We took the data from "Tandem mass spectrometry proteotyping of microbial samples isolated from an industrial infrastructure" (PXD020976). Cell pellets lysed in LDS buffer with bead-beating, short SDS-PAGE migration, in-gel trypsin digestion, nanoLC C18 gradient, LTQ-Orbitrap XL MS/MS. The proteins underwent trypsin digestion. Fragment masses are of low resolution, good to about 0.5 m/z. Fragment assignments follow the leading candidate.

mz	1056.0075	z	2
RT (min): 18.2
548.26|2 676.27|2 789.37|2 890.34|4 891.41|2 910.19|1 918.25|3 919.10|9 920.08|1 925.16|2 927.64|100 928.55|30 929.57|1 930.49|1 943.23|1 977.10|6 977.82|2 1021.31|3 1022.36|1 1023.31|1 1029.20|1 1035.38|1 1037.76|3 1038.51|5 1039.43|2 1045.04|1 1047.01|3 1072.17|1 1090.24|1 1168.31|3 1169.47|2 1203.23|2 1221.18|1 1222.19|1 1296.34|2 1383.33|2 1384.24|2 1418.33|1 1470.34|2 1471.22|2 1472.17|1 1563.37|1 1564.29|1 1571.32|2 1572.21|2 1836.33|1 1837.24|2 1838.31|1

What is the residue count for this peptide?
A total of 22 residues.

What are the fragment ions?
* 548.26 = y6
* 676.27 = y7
* 890.34 = y9
* 891.41 = y9 M+1
* 918.25 = y19-H2O^2
* 927.64 = y19^2
* 977.10 = y20^2
* 1021.31 = y10
* 1022.36 = y10 M+1
* 1047.01 = p-H2O^2
* 1168.31 = y11
* 1169.47 = y11 M+1

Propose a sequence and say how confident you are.
1. GTVPGQTSSGAFMTLQSADGAK, 99%

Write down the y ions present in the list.
y6, y7, y9, y10, y11, y19 and y20.

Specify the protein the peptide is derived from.
Copper chaperone PCu(A)C (R38712_02715, A0ABM9INU5, Ralstonia pickettii), residues 39 to 60 (other genes whose proteins hold it: 3).